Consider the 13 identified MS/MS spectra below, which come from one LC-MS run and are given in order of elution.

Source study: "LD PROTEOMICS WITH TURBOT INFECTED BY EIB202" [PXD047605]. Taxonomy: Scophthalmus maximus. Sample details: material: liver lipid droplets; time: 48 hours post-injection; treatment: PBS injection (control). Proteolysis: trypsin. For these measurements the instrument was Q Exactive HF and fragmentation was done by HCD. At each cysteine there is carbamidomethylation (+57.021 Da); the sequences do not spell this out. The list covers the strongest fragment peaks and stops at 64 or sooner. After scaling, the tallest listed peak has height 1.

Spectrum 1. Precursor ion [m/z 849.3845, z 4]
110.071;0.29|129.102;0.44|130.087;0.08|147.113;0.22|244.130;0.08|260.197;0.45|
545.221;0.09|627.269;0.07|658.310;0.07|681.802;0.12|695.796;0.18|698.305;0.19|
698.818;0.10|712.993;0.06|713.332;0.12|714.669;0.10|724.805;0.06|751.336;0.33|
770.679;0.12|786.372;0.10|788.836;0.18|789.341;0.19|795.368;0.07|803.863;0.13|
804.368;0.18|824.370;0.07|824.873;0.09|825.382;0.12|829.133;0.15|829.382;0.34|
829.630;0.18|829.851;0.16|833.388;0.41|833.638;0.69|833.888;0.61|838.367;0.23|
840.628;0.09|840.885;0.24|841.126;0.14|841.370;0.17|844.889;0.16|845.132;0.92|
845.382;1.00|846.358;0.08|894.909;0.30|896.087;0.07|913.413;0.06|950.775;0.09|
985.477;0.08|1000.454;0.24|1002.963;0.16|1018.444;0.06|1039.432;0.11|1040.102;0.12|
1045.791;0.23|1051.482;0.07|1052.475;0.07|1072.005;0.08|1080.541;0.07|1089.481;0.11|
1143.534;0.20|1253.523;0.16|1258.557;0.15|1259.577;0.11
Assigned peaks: Imm-H (110.071); y_1-H2O (129.102); y_1-NH3 (130.087); y_1 (147.113); b_2 (244.130); y_2 (260.197); b_5 (545.221); b_11^2 (627.269); b_6 (658.310); b_12^2 (695.796); y_12^2 (698.305); b_19^3 (712.993); b_19^3+i (713.332); y_19^3 (714.669); b_20^3 (751.336); b_14^2 (788.836); b_14^2+i (789.341); b_7 (795.368); y_14^2 (803.863); y_14^2+i (804.368); y_22^3 (824.370); b_15-NH3^2 (829.851); precursor-CH4SO^4 (833.388); precursor-CH4SO^4+i (833.638); precursor-CH4SO^4+2i (833.888); b_15^2 (838.367); precursor-H2O^4 (844.889); precursor-NH3^4 (845.132); precursor-NH3^4+i (845.382); b_16^2 (894.909); y_25^3 (950.775); y_8 (985.477); b_18^2 (1000.454); y_18^2 (1002.963); b_9 (1039.432); b_28^3 (1045.791); y_29^3 (1089.481); y_10 (1143.534); b_11 (1253.523); y_11 (1258.557)
Putative peptide: KDGEDLHEDVDHGEVLPNHDGTFQM(+15.99)STDLK (almost certain, 99%)

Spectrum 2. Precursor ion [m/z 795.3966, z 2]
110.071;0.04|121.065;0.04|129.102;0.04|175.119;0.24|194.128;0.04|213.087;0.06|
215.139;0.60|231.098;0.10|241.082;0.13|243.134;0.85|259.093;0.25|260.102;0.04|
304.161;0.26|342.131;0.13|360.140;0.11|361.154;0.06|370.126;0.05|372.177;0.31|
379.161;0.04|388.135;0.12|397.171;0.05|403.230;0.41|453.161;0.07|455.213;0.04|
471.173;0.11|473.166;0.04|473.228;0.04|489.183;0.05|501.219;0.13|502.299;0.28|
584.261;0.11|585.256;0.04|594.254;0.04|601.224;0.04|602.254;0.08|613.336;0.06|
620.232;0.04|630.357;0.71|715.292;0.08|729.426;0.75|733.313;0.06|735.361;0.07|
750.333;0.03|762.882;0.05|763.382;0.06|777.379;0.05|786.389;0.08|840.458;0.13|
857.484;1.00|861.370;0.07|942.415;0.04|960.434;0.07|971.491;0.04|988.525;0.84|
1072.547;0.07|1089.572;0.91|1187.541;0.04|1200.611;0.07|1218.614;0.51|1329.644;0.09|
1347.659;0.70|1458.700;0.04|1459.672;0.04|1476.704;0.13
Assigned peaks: y_1 (175.119); ET-H2O internal (213.087); a_2 (215.139); ET internal (231.098); EE-H2O internal (241.082); b_2 (243.134); EE internal (259.093); y_2 (304.161); EET-H2O internal (342.131); EET internal (360.140); TMQ internal (361.154); EEE-H2O internal (370.126); b_3 (372.177); EEE internal (388.135); y_3 (403.230); EEET internal (489.183); b_4 (501.219); y_4 (502.299); b_5-H2O (584.261); y_5-NH3 (613.336); y_5 (630.357); b_6-H2O (715.292); y_6 (729.426); b_6 (733.313); precursor-H2O^2 (786.389); y_7-NH3 (840.458); y_7 (857.484); b_7 (861.370); b_8-H2O (942.415); b_8 (960.434); y_8-NH3 (971.491); y_8 (988.525); y_9-NH3 (1072.547); y_9 (1089.572); y_10-H2O (1200.611); y_10 (1218.614); y_11-H2O (1329.644); y_11 (1347.659); y_12-H2O (1458.700); y_12-NH3 (1459.672); y_12 (1476.704)
Putative peptide: IEEETMQVQVVER (almost certain, 99%)

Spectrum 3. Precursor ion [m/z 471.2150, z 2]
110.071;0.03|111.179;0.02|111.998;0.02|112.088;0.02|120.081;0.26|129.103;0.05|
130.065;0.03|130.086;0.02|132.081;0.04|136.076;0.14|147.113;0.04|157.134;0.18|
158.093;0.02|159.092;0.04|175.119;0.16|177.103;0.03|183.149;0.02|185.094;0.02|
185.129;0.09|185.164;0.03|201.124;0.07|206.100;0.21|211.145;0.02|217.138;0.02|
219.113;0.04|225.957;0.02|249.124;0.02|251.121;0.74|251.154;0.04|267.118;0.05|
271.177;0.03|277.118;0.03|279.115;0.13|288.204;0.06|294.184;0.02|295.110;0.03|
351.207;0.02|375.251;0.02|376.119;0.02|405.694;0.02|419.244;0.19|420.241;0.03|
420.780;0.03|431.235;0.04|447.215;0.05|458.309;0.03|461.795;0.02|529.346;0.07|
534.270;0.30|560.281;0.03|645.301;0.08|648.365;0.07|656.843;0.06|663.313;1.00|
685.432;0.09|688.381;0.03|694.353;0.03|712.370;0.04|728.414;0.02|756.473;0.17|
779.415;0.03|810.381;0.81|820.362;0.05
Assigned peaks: Imm-R-NH3 (112.088); Imm-F (120.081); y_1-NH3 (158.093); y_1 (175.119); FE-CO internal (249.124); a_2 (251.121); y_2-NH3 (271.177); FE internal (277.118); b_2 (279.115); y_2 (288.204); EDM internal (376.119); y_6^2 (405.694); y_3 (419.244); y_4 (534.270); y_5-H2O (645.301); y_5 (663.313); y_6 (810.381)
Putative peptide: MFEDMIR (almost certain, 99%)

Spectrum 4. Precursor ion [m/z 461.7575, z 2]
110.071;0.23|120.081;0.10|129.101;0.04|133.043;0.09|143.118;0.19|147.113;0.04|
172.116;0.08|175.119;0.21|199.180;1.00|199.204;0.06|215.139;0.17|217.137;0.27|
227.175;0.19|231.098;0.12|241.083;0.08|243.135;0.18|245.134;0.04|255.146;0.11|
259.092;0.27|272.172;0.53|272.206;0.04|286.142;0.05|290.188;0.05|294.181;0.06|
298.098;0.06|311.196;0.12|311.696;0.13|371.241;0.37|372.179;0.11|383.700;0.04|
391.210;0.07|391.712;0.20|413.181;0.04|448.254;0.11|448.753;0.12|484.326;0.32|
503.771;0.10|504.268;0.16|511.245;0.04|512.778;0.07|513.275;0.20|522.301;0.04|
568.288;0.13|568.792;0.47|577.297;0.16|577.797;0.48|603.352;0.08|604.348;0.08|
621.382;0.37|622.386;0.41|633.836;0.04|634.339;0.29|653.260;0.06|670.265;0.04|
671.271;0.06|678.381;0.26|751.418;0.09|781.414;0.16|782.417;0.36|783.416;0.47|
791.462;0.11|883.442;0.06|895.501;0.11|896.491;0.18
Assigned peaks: Imm-F (120.081); y_1-H2O (129.101); y_1 (147.113); a_2 (217.137); b_2 (245.134); y_2 (294.181); y_4 (522.301); y_5-H2O (603.352); y_6 (678.381); y_7 (791.462)
Putative peptide: MLGVEVFK (highly likely, 90%)
Probably co-isolated: LLEEICHIVPR [z=3] - y_1 (175.119); b_2 (227.175); y_2 (272.172); y_3 (371.241); y_4 (484.326); y_5 (621.382); y_6 (781.414)

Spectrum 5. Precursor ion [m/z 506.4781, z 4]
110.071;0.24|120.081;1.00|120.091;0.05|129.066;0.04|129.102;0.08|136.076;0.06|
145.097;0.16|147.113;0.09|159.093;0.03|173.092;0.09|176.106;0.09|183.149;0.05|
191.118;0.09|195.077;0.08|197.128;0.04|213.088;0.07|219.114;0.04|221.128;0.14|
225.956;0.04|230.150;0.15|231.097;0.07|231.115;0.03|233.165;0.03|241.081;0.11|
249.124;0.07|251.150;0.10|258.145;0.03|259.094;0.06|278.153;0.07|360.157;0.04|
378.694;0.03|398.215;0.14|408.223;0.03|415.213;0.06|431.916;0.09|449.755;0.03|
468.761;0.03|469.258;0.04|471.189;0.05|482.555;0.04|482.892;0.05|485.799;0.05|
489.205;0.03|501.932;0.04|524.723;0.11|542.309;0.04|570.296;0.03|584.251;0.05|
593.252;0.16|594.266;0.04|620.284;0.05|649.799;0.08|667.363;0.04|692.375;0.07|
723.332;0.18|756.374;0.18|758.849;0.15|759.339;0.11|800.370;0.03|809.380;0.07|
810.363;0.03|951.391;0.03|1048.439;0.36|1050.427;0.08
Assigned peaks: Imm-H (110.071); Imm-F (120.081); y_1-H2O (129.102); Imm-Y (136.076); TA-CO internal (145.097); y_1 (147.113); TA internal (173.092); AF-CO internal (191.118); AF internal (219.114); FT-CO internal (221.128); a_2 (231.097); FT-H2O internal (231.115); b_2-H2O (241.081); FT internal (249.124); LH internal (251.150); b_2 (259.094); y_2 (278.153); y_3 (415.213); AFLH internal (469.258); y_11^3 (482.555); y_11^3+i (482.892); b_4-H2O (489.205); y_8^2 (524.723); y_9-H2O^2 (584.251); y_9^2 (593.252); y_10^2 (649.799); y_11^2 (723.332); y_12^2 (758.849); y_13-H2O^2 (800.370); y_13^2 (809.380); y_7 (951.391); y_8 (1048.439)
Putative peptide: EEFTAFLHPEEYDHMK (almost certain, 99%)

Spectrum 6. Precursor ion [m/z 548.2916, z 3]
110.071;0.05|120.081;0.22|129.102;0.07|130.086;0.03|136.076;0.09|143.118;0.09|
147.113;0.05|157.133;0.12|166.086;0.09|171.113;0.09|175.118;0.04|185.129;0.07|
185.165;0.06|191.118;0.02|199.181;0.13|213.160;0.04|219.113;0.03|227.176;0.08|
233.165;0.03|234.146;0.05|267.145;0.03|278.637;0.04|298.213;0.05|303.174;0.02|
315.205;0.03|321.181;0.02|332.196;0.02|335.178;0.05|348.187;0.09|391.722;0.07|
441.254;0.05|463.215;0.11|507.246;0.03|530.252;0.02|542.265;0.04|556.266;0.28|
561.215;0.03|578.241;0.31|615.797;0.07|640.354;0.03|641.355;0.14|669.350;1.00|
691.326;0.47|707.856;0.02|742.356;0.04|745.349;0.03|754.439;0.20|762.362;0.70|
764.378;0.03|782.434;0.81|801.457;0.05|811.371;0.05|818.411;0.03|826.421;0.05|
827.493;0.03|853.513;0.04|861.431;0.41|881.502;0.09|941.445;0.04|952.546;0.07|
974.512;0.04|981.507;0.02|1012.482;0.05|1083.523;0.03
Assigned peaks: y_1-H2O (129.102); y_1-NH3 (130.086); GL-CO internal (143.118); y_1 (147.113); AL-CO internal (157.133); y_3-NH3^2 (166.086); GL internal (171.113); AL internal (185.129); IV-CO internal (185.165); IV internal (213.160); y_2 (234.146); b_5^2 (278.637); b_6^2 (335.178); y_3 (348.187); b_7^2 (391.722); b_8^2 (441.254); y_4 (463.215); b_5 (556.266); y_5-NH3 (561.215); y_5 (578.241); a_6 (641.355); b_6 (669.350); y_6 (691.326); a_7 (754.439); y_7 (762.362); b_7 (782.434); a_8 (853.513); y_8 (861.431); b_8 (881.502); b_9 (952.546); y_9 (974.512)
Putative peptide: RNPMGLIVALDDNSK (almost certain, 99%)
Probably co-isolated: LLAIFAADGESLHQR [z=3] - y_1 (175.118); b_2 (227.176); b_3 (298.213); y_5 (640.354); y_7 (826.421); y_8 (941.445); y_9 (1012.482); y_10 (1083.523)

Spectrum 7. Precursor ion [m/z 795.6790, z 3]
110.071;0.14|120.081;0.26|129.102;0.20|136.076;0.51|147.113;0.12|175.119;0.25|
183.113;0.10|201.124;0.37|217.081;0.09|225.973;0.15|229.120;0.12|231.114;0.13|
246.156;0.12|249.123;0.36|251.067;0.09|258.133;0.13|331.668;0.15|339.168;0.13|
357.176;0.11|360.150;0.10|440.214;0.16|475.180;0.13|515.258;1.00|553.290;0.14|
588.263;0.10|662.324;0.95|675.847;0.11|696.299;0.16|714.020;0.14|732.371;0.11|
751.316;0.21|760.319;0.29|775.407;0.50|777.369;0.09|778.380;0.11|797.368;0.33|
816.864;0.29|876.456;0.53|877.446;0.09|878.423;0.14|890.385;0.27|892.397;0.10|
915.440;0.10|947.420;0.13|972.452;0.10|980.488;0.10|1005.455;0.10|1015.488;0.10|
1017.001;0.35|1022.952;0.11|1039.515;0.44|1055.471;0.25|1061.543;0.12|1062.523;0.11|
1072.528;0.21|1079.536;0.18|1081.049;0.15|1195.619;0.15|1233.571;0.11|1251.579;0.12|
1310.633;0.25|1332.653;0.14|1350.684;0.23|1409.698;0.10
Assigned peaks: Imm-H (110.071); Imm-F (120.081); y_1 (175.119); y_2 (246.156); a_2 (249.123); b_3-H2O (360.150); b_4-H2O (475.180); b_5-H2O (588.263); y_13-H2O^2 (751.316); y_13^2 (760.319); y_7 (777.369); y_14^2 (816.864); y_8 (878.423); y_15^2 (890.385); y_9 (1015.488)
Putative peptide: EFTDLM(+15.99)IEMEDHTSDLSEAR (highly likely, 90%)

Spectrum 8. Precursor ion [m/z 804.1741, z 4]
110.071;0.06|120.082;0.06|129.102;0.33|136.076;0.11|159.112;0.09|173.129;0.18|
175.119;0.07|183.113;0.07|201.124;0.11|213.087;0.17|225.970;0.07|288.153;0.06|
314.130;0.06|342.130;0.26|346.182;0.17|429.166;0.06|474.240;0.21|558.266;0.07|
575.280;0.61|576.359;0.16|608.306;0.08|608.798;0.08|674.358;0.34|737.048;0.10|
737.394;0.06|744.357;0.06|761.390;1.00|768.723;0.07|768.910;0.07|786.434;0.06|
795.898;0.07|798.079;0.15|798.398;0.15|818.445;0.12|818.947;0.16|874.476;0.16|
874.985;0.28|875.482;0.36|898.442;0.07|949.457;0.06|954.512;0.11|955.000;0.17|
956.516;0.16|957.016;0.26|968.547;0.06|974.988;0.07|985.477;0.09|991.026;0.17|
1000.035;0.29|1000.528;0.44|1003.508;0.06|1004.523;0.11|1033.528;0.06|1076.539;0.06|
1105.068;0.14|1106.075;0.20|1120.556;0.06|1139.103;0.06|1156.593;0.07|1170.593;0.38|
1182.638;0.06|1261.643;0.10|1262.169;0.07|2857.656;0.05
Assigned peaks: Imm-H (110.071); Imm-Y (136.076); SI-CO internal (173.129); y_1 (175.119); SI-H2O internal (183.113); SI internal (201.124); PD internal (213.087); y_5^2 (288.153); PDE internal (342.130); y_3 (346.182); y_4 (474.240); y_5-NH3 (558.266); y_11^2 (608.306); y_6 (674.358); y_7-NH3 (744.357); y_7 (761.390); b_14^2 (768.910); b_15^2 (818.445); b_15^2+i (818.947); y_8 (874.476); b_16^2 (874.985); b_16^2+i (875.482); b_17^2 (956.516); b_17^2+i (957.016); b_18-H2O^2 (991.026); b_18^2 (1000.035); b_18^2+i (1000.528); y_9 (1003.508); b_20^2 (1106.075); b_21^2 (1170.593); b_23-H2O^2 (1261.643)
Putative peptide: LEKPSISLTSPHVM(+15.99)VIYSPDEISVTQGNR (highly likely, 90%)

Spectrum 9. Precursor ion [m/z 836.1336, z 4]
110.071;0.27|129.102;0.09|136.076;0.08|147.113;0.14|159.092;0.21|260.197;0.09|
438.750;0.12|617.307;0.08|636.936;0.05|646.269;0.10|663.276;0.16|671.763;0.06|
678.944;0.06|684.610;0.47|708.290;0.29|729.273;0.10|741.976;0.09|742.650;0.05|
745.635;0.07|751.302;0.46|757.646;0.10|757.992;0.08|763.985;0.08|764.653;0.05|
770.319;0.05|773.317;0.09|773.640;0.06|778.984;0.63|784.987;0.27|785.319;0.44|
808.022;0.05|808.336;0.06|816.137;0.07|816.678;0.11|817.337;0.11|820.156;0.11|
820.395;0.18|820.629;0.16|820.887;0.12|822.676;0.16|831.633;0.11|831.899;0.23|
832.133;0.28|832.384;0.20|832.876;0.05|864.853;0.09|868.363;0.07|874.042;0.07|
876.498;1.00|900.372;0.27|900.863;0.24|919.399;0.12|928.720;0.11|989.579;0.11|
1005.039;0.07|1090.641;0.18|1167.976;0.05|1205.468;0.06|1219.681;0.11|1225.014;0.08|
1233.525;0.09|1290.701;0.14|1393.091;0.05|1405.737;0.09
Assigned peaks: Imm-H (110.071); y_1-H2O (129.102); Imm-Y (136.076); y_1 (147.113); Imm-W (159.092); y_2 (260.197); y_7^2 (438.750); PGYWL internal (617.307); b_16^3 (646.269); b_5 (663.276); b_10^2 (671.763); b_17^3 (684.610); b_18^3 (708.290); b_11^2 (729.273); b_19^3 (751.302); b_20^3 (784.987); b_20^3+i (785.319); b_21^3 (822.676); precursor-H2O^4 (831.633); b_14^2 (864.853); b_23^3 (874.042); y_7 (876.498); b_15^2 (900.372); y_8 (989.579); y_9 (1090.641); b_20-H2O^2 (1167.976); b_9 (1205.468); y_10 (1219.681); b_21-NH3^2 (1225.014); b_21^2 (1233.525); y_11 (1290.701); y_12 (1405.737)
Putative peptide: EFRDDEM(+15.99)EHHDTGLAHDAETLPGYWLLK (almost certain, 99%)

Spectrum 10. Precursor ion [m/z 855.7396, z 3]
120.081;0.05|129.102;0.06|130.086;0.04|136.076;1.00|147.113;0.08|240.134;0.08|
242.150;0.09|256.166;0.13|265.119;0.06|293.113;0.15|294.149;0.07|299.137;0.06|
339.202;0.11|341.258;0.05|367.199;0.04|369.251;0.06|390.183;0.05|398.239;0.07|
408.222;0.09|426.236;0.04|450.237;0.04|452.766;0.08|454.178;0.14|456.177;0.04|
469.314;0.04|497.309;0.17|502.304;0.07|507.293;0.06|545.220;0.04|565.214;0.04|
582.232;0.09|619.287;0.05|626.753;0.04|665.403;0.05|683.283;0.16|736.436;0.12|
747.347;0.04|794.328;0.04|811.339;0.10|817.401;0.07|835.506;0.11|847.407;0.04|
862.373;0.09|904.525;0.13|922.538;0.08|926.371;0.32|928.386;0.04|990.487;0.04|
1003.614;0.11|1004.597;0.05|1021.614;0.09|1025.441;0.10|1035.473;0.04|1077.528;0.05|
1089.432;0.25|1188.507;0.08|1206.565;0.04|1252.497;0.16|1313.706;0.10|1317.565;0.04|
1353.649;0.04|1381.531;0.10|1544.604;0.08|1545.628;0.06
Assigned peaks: a_2 (129.102); y_1-NH3 (130.086); Imm-Y (136.076); y_1 (147.113); PAA internal (240.134); LQ internal (242.150); b_3 (256.166); YE-CO internal (265.119); YE internal (293.113); y_2 (294.149); LQP internal (339.202); a_4 (341.258); b_4 (369.251); y_3-CH4SO (390.183); GVLQ internal (398.239); PAAVS internal (426.236); y_3 (454.178); YEY internal (456.177); a_5 (469.314); b_5 (497.309); y_8^2 (545.220); y_4-NH3 (565.214); y_4 (582.232); y_5-CH4SO (619.287); y_9^2 (626.753); b_7 (665.403); y_5 (683.283); b_8 (736.436); y_6-CH4SO (747.347); y_6-NH3 (794.328); y_6 (811.339); b_9 (835.506); y_7-CH4SO (862.373); b_10-H2O (904.525); b_10 (922.538); y_7 (926.371); b_11 (1021.614); y_8-CH4SO (1025.441); y_8 (1089.432); y_9-CH4SO (1188.507); y_9 (1252.497); b_13 (1313.706); y_10 (1381.531); y_11 (1544.604)
Putative peptide: VGVLQPAAVSVYEYYDQTQCM(+15.99)K (almost certain, 99%)

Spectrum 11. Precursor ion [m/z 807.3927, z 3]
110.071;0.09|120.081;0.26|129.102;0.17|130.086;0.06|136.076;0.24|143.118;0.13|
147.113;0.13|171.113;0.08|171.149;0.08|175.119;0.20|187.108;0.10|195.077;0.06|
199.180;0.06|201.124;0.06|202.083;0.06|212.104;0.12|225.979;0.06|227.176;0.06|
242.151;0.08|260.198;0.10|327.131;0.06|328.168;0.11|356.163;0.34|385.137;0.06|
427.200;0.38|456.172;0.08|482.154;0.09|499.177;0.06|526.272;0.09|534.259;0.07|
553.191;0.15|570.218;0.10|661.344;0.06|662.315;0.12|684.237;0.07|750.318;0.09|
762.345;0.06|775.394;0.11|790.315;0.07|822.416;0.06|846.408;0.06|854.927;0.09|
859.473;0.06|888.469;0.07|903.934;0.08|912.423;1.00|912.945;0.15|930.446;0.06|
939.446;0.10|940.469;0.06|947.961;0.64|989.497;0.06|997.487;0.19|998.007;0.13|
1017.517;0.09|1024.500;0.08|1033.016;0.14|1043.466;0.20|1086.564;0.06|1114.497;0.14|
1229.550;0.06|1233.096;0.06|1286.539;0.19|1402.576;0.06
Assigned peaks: Imm-H (110.071); y_1-H2O (129.102); y_1-NH3 (130.086); y_1 (147.113); AVA internal (242.151); y_2 (260.198); a_3 (328.168); b_3 (356.163); b_4 (427.200); b_5 (526.272); y_14-NH3^2 (846.408); y_14^2 (854.927); y_7 (859.473); y_15-NH3^2 (903.934); y_16-NH3^2 (939.446); y_16^2 (947.961); y_17^2 (997.487); y_18-NH3^2 (1024.500); y_18^2 (1033.016)
Putative peptide: (-17.03)-QMIAVADENQNHNLELDEILK (highly likely, 90%)
Probably co-isolated: NPDGDAMPWCFFR [z=2] - y_1 (175.119); b_2 (212.104); b_3 (327.131); b_5 (499.177); b_6 (570.218); y_6 (912.423); y_8 (1114.497); y_10 (1286.539)

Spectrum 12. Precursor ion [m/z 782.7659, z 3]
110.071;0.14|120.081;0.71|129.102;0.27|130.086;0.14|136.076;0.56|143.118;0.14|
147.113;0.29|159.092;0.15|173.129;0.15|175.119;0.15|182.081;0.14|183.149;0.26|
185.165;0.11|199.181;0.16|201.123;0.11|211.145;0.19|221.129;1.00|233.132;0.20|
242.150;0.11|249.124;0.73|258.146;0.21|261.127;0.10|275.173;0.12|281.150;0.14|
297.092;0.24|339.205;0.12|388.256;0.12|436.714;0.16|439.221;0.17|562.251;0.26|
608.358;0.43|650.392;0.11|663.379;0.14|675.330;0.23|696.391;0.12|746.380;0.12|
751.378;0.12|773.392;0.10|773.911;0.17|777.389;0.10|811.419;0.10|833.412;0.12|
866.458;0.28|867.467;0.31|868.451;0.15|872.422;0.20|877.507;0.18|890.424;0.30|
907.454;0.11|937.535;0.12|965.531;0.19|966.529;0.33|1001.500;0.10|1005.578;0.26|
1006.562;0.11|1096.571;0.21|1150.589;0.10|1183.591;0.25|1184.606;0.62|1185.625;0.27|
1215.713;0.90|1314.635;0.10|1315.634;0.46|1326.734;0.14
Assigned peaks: y_1-H2O (129.102); y_1-NH3 (130.086); Imm-Y (136.076); y_1 (147.113); a_2 (233.132); y_2-NH3 (258.146); b_2 (261.127); y_2 (275.173); IQP internal (339.205); y_3 (388.256); b_5 (562.251); y_10^2 (608.358); y_5 (650.392); b_6 (675.330); b_7 (746.380); b_8 (833.412); b_9-H2O (872.422); y_7 (877.507); b_9 (890.424); y_8 (1005.578); y_10 (1215.713); y_11-NH3 (1326.734)
Putative peptide: M(+15.99)ISDVIASGIQPLQNLYVIQK (almost certain, 99%)
Probably co-isolated: TFMSMVSNLLYEK [z=2] - b_2 (249.124); y_3 (439.221); y_7 (866.458); y_8 (965.531); y_9 (1096.571)

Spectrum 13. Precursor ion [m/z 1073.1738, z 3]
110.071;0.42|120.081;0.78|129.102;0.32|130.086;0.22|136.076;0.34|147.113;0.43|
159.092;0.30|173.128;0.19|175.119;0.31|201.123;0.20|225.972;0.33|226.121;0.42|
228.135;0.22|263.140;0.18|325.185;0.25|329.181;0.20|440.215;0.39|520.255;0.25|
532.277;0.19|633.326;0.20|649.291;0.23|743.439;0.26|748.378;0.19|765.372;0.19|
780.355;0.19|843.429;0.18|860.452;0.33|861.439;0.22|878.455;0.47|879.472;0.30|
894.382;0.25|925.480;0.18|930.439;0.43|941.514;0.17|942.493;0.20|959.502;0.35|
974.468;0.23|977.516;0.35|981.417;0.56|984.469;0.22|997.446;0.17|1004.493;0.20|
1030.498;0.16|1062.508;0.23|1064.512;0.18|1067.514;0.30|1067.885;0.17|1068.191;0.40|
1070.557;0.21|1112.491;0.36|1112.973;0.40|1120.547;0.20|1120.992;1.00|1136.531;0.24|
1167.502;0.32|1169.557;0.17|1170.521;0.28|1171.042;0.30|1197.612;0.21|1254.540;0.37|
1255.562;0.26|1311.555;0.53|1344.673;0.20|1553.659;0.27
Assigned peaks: Imm-F (120.081); y_1-H2O (129.102); y_1-NH3 (130.086); y_1 (147.113); Imm-W (159.092); PQ internal (226.121); NI internal (228.135); VPQ internal (325.185); LTN internal (329.181); PQVD internal (440.215); y_4 (520.255); b_5-H2O (532.277); b_6-H2O (633.326); y_5 (649.291); b_7 (765.372); b_8-H2O (860.452); b_8-NH3 (861.439); b_8 (878.455); y_7 (894.382); b_9-H2O (959.502); b_9 (977.516); y_8 (981.417); precursor-NH3^3 (1067.514); y_19-NH3^2 (1112.491); y_19^2 (1120.992); y_9 (1167.502); y_20^2 (1170.521); y_10 (1254.540); y_11 (1311.555); y_13 (1553.659)
Putative peptide: STFTLTNIVPQVDTFNQGSWSNMENCVK (highly likely, 90%)